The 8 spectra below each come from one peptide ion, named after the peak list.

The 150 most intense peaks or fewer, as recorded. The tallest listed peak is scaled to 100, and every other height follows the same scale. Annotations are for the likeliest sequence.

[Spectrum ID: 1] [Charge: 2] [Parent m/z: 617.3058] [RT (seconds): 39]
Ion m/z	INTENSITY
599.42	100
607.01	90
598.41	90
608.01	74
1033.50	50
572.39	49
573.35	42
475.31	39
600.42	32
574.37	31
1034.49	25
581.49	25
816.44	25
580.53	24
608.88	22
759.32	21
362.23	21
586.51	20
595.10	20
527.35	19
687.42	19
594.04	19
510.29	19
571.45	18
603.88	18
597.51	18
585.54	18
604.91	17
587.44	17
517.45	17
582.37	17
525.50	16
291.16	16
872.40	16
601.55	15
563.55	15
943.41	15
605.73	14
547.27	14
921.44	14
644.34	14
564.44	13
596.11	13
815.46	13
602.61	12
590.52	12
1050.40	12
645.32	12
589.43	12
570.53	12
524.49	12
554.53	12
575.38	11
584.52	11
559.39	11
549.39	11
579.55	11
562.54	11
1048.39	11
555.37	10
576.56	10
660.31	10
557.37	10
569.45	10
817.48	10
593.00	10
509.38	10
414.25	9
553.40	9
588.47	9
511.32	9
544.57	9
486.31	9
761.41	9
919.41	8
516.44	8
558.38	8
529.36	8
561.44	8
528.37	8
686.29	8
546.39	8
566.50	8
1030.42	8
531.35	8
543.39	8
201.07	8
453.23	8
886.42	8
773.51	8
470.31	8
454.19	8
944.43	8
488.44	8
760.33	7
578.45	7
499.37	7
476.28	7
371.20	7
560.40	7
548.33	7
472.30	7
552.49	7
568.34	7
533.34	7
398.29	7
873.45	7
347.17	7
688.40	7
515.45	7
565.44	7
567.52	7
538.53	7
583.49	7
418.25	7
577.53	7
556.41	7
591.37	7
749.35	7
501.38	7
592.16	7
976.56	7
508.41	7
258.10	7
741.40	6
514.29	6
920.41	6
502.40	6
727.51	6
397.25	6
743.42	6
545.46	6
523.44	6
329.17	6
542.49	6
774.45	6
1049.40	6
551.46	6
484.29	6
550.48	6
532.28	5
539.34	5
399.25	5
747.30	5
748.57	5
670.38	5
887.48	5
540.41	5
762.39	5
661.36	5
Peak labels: y3 +SGK at 291.16; y4 +A at 362.23; y5 +L at 475.31; y6 +V at 574.37; y7 +L at 687.42; y8 +E at 816.44; y9 +C[+57.0215] at 976.56; y10 +G at 1033.50; y10^2 at 517.45; b2 +AE at 201.07; b3 +G at 258.10; b4 +C[+57.0215] at 418.25; b5 +E at 547.27; b6 +L at 660.31; b7 +V at 759.32; b8 +L at 872.40; b9 +A at 943.41; b10 +S at 1030.42; y7-17 at 670.38; b7-18 at 741.40; y5+i at 476.28; y6+i at 575.38; b6+i at 661.36; y7+i at 688.40; b7+i at 760.33; y8+i at 817.48; b8+i at 873.45; b9+i at 944.43; y10+i at 1034.49
First choice: AEGC[+57.0215]ELVLASGK 99%
Mods: carbamidomethylation on C4
Calculated monoisotopic mass: 1232.6071 Da
Cleavages seen: 9 of 11
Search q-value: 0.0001

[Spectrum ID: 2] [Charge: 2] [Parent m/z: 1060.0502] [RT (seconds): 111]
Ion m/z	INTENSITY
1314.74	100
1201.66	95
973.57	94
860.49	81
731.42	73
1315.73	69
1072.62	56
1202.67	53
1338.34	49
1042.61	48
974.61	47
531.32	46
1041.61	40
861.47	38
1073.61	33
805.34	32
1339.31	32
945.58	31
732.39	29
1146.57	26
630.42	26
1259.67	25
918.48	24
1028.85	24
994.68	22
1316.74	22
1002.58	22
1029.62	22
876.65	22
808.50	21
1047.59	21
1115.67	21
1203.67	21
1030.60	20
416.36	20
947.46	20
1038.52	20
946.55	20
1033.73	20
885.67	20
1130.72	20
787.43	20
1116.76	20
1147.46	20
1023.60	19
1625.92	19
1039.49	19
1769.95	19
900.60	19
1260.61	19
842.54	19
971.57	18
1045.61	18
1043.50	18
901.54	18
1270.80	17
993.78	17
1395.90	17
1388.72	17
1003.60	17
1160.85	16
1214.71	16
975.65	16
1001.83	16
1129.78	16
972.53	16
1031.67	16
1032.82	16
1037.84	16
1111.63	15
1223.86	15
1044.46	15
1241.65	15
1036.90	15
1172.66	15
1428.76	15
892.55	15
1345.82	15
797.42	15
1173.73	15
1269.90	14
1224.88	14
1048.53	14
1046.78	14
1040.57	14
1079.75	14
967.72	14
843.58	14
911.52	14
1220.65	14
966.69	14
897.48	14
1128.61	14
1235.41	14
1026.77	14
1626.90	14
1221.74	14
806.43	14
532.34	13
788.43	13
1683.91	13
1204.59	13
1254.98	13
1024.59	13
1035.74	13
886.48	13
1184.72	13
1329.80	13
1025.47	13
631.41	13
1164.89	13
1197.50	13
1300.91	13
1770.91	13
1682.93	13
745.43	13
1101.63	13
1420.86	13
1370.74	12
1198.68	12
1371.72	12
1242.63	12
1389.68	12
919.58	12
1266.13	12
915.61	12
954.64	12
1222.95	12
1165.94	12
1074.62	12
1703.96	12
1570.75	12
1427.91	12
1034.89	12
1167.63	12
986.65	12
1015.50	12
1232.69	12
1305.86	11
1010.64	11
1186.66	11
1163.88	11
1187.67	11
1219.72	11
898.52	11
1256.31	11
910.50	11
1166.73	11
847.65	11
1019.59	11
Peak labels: y3 +IQR at 416.36; y4 +D at 531.32; y5 +V at 630.42; y6 +T at 731.42; y7 +E at 860.49; y8 +L at 973.57; y9 +V at 1072.62; y10 +E at 1201.66; y11 +L at 1314.74; y12 +L at 1427.91; y14 +PT at 1625.92; y15 +G at 1682.93; y16 +S at 1769.95; y16^2 at 885.67; b7 at 805.34; b8 +L at 918.48; b9 +E at 1047.59; b10 +V at 1146.57; b11 +L at 1259.67; b12 +E at 1388.72; b15 +TVD at 1703.96; b7-18 at 787.43; b10-18 at 1128.61; b11-18 at 1241.65; b12-18 at 1370.74; y4+i at 532.34; y5+i at 631.41; y6+i at 732.39; b7+i at 806.43; y7+i at 861.47; b8+i at 919.58; y8+i at 974.61; b9+i at 1048.53; y9+i at 1073.61; b10+i at 1147.46; y10+i at 1202.67; b11-18+i at 1242.63; b11+i at 1260.61; y11+i at 1315.73; b12-18+i at 1371.72; b12+i at 1389.68; y14+i at 1626.90; y15+i at 1683.91; y16+i at 1770.91
First choice: WYSGPTLLEVLETVDIQR 99%
Mods: none
Calculated monoisotopic mass: 2118.0997 Da
Cleavages seen: 13 of 17
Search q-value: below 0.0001

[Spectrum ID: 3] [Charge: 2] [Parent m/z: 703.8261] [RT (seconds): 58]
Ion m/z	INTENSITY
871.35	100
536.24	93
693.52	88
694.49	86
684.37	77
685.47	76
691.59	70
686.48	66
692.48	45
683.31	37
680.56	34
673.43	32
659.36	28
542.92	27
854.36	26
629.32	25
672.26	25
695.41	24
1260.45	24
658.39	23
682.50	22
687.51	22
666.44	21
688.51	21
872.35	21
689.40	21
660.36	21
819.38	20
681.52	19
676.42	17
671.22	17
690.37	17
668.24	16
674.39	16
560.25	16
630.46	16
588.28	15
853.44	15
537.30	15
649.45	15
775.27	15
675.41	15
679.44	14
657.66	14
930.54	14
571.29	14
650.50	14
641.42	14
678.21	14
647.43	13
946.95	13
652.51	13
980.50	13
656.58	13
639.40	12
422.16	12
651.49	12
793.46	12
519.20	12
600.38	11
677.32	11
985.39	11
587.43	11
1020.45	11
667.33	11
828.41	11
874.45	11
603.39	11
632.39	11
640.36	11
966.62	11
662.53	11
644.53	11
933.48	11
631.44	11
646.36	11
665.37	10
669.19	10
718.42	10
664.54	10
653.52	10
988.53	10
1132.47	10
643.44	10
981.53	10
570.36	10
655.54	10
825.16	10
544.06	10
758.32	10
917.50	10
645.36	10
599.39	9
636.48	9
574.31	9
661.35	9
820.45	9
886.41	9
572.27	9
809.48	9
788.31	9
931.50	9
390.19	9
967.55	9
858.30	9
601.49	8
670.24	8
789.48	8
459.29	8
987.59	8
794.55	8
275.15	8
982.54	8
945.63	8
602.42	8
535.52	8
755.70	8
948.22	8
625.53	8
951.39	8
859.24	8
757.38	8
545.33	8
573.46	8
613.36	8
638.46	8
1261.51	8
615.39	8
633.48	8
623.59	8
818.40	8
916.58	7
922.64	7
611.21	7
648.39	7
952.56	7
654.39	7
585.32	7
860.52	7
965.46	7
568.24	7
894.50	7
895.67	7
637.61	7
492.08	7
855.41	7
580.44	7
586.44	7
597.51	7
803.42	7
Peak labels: y2 +QQ at 275.15; y3 +F at 422.16; y4 +N at 536.24; y5 +I at 649.45; y7 +IG at 819.38; y8 +N at 933.48; y9 +S at 1020.45; b6 at 588.28; b8 +IG at 758.32; b9 +I at 871.35; b10 +N at 985.39; b11 +F at 1132.47; b12 +Q at 1260.45; b7-18 at 683.31; b9-18 at 853.44; b9-17 at 854.36; y4+i at 537.30; y7+i at 820.45; b9-17+i at 855.41; b9+i at 872.35; b12+i at 1261.51
First choice: EAGESNIGINFQQ 99%
Mods: none
Calculated monoisotopic mass: 1405.6474 Da
Cleavages seen: 8 of 12
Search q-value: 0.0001

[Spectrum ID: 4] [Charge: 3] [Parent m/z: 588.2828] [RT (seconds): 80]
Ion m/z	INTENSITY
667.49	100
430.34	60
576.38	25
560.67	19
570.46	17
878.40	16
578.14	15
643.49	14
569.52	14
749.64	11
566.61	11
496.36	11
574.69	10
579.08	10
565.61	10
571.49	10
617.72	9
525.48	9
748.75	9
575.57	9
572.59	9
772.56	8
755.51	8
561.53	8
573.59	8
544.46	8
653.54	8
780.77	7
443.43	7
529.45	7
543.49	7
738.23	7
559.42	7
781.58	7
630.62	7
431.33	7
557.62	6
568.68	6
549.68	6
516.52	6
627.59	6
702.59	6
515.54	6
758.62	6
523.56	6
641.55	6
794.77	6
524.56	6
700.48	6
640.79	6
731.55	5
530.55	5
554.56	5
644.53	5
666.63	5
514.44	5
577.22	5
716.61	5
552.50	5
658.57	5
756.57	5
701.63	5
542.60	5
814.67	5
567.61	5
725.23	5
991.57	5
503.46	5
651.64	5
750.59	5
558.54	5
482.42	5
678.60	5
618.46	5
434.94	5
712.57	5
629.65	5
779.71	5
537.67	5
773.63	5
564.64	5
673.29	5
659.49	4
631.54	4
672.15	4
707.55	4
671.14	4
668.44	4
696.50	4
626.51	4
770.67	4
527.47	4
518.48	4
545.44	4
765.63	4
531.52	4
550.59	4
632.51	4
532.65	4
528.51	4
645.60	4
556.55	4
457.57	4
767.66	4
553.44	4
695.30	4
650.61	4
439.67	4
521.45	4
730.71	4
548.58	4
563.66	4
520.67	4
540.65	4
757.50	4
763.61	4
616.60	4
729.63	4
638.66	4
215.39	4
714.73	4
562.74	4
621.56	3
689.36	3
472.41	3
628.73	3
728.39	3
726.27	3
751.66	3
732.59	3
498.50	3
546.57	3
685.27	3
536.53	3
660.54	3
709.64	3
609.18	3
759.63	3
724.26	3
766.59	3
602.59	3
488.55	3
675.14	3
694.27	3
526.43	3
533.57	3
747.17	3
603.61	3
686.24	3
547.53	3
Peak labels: y4 at 430.34; y5 +V at 529.45; y6 +N at 643.49; y7 +E at 772.56; b9 at 878.40; b10 +L at 991.57; b10^2 at 496.36; b11^2 +E at 560.67; b12^2 +N at 617.72; b13^2 +V at 667.49; y7-17 at 755.51; y4+i at 431.33; y6+i at 644.53; y7-17+i at 756.57; y7+i at 773.63
First choice: AGLGM[+15.9949]M[+15.9949]EGVLENVPSAR 90%
Mods: oxidation on M5 and oxidation on M6
Calculated monoisotopic mass: 1761.8390 Da
Cleavages seen: 5 of 16
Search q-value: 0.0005

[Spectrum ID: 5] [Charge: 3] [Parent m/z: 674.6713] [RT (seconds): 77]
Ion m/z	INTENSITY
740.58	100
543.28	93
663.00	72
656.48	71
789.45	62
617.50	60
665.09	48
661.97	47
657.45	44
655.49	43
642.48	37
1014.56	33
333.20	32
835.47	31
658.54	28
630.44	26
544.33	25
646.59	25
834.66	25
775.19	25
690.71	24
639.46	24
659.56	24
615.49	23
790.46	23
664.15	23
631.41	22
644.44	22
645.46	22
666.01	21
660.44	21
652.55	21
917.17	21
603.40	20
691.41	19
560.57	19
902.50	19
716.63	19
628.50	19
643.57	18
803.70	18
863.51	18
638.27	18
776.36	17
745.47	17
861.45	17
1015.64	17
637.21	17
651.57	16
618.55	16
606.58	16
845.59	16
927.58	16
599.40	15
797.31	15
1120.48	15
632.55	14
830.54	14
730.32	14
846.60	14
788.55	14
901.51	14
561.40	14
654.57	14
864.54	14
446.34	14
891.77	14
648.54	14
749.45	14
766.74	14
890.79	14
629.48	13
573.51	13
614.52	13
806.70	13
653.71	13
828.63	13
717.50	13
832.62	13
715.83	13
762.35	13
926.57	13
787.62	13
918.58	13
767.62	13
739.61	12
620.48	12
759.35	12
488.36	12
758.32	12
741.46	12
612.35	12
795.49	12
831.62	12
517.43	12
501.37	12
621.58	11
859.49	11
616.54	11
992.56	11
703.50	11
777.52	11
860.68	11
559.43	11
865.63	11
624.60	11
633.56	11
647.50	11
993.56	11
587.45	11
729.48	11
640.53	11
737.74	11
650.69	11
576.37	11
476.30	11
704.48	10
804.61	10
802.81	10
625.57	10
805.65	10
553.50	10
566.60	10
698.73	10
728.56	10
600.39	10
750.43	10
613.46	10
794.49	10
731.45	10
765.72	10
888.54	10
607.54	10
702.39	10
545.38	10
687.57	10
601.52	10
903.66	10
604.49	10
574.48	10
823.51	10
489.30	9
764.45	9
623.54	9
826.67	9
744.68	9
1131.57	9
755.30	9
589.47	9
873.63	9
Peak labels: y4 at 446.34; y5 +P at 543.28; y6 +V at 642.48; y7 +F at 789.45; y8 +I at 902.50; b12 at 1120.48; b13^2 +I at 617.50; b15^2 +FV at 740.58; b17^2 +PS at 832.62; y5+i at 544.33; y6+i at 643.57; y7+i at 790.46; y8+i at 903.66
First choice: AAC[+57.0215]DAGAIYGGLIFVPSSPR 90%
Mods: carbamidomethylation on C3
Calculated monoisotopic mass: 2021.0040 Da
Cleavages seen: 6 of 19
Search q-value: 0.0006

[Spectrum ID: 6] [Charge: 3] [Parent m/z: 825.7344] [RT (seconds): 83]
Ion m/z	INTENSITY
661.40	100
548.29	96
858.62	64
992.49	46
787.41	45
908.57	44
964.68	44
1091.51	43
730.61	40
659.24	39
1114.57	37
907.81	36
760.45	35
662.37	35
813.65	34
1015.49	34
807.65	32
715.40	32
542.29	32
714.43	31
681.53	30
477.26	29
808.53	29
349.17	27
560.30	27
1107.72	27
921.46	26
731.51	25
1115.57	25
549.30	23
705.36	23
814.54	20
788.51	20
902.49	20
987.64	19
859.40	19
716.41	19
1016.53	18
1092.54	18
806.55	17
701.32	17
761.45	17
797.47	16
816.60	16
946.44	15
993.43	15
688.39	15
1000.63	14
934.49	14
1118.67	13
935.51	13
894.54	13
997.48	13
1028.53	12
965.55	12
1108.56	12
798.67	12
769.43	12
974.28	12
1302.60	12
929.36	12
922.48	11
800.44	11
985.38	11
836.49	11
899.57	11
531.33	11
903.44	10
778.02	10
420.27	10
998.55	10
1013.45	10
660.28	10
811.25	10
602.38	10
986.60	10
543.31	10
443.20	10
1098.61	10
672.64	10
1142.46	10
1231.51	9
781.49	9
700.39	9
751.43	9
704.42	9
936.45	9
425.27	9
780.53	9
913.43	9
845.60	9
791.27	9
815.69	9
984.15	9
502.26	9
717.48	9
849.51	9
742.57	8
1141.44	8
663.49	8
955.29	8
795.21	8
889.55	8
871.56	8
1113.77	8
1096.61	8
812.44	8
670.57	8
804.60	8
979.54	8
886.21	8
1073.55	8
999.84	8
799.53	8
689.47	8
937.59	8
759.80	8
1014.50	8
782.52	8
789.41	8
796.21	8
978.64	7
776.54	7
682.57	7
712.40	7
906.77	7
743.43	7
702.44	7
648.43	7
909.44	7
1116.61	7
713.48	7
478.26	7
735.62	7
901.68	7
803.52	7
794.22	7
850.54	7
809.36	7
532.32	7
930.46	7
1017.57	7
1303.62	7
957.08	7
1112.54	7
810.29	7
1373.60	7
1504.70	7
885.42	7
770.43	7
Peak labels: y3 +SSR at 349.17; y4 +Q at 477.26; y5 +A at 548.29; y6 +I at 661.40; y7 +V at 760.45; y8 +E at 889.55; y10 +DN at 1118.67; y12^2 +NE at 681.53; y13^2 +V at 730.61; y16^2 +VDI at 894.54; y17^2 +W at 987.64; b5 at 502.26; b6 +W at 688.39; b8 +VD at 902.49; b9 +I at 1015.49; b10 +V at 1114.57; b15^2 at 858.62; b16^2 +V at 907.81; b17^2 +I at 964.68; b20^2 +AQS at 1107.72; b7-18 at 769.43; b9-18 at 997.48; b10-18 at 1096.61; b7 or y14^2 at 787.41; y4+i at 478.26; y5+i at 549.30; y6+i at 662.37; b6+i at 689.47; y7+i at 761.45; b7-18+i at 770.43; b8+i at 903.44; b9-18+i at 998.55; b9+i at 1016.53; b10+i at 1115.57
First choice: LASTEWVDIVNEDNEVIAQSSR 99%
Mods: none
Calculated monoisotopic mass: 2474.1925 Da
Cleavages seen: 13 of 21
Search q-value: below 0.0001

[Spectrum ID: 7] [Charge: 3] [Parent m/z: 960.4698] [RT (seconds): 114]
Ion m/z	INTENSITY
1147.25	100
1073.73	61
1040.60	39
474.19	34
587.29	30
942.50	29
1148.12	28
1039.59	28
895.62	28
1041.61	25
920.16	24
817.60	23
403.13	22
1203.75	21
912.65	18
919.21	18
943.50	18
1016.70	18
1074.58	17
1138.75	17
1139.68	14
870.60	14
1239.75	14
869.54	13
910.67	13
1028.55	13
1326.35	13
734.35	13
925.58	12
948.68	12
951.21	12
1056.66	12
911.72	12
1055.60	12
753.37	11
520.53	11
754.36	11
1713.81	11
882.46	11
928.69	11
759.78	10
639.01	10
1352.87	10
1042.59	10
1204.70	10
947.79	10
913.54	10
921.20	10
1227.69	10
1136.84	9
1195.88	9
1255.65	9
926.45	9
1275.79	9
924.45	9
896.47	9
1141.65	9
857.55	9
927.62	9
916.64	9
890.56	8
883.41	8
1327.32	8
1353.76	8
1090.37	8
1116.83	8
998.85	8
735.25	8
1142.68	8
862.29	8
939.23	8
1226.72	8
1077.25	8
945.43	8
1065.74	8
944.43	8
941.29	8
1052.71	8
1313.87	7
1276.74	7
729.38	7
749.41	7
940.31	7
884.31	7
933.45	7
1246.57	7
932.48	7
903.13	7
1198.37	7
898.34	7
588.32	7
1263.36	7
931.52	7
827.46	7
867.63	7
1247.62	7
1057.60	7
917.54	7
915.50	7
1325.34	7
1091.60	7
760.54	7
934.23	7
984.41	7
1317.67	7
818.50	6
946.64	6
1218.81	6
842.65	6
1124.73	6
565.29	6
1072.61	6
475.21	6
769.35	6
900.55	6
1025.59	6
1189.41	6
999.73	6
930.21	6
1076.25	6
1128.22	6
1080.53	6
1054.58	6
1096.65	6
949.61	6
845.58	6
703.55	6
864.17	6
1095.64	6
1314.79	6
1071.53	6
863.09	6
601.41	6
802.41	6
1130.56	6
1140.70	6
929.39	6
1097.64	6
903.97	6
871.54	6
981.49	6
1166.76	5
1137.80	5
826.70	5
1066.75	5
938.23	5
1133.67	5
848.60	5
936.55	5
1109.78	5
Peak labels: y7 at 729.38; y11^2 at 639.01; y13^2 +LE at 759.78; y14^2 +D at 817.60; y16^2 +GV at 895.62; y18^2 +LE at 1016.70; y19^2 +N at 1073.73; y20^2 +F at 1147.25; y21^2 +L at 1203.75; b3 +[-17.0265]-QYQ at 403.13; b4 +A at 474.19; b5 +L at 587.29; b6 +F at 734.35; b9 +NLE at 1090.37; b11 +GV at 1246.57; b23^2 at 1317.67; b4+i at 475.21; b5+i at 588.32; b11+i at 1247.62
First choice: [-17.0265]-QYQALFNLEGVDLEFRDEALDAIAR 99%
Mods: cyclisation to pyroglutamate on the N-terminus
Calculated monoisotopic mass: 2878.4137 Da
Cleavages seen: 11 of 24
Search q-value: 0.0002

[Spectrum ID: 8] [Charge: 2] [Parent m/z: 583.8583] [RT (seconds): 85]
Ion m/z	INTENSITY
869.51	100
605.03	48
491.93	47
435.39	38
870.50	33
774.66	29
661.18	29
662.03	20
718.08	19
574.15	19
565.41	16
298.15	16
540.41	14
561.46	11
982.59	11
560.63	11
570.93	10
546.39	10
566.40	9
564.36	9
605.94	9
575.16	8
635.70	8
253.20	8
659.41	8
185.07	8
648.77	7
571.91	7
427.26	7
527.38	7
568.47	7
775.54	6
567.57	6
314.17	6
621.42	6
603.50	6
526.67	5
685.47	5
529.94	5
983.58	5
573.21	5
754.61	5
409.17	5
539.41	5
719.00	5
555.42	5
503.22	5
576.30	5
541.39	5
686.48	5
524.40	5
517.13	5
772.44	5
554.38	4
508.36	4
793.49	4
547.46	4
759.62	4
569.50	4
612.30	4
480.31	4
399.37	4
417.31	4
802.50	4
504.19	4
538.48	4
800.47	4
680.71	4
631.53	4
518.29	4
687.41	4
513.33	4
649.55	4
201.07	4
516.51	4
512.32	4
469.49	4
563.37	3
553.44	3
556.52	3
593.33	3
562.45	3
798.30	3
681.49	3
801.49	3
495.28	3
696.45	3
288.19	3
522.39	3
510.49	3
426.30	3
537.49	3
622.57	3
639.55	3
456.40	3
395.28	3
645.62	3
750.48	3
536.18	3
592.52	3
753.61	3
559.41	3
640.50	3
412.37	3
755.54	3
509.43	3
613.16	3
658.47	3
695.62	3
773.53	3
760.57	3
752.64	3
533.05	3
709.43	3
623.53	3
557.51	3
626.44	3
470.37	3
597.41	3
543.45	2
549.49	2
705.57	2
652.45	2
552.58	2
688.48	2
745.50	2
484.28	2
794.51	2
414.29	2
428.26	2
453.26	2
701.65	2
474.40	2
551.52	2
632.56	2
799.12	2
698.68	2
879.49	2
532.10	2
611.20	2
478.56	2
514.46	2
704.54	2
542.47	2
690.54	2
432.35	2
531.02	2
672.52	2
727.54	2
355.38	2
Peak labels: y2 +IR at 288.19; y3 +E at 417.31; y4 +E at 546.39; y5 +L at 659.41; y6 +I at 772.44; y7 +P at 869.51; y7^2 at 435.39; y8 +L at 982.59; y8^2 at 491.93; b3 +IAL at 298.15; b4 +P at 395.28; b5 +I at 508.36; b6 +L at 621.42; b7 +E at 750.48; b8 +E at 879.49; y4+i at 547.46; b6+i at 622.57; y6+i at 773.53; y7+i at 870.50; y8+i at 983.58
First choice: IALPILEEIR 99%
Mods: none
Calculated monoisotopic mass: 1165.7071 Da
Cleavages seen: 7 of 9
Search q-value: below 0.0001

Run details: Cells pelleted and boiled in SDS buffer; SDS-PAGE with six gel slices per lane; TCEP reduction, iodoacetamide alkylation, trypsin digestion; label-free HPLC-ESI-MS/MS on an LTQ Orbitrap Velos Pro. Digestion of the proteins employed trypsin. Instrument: LTQ Orbitrap Velos. Low-resolution MS/MS; allow 0.5 m/z on fragment masses.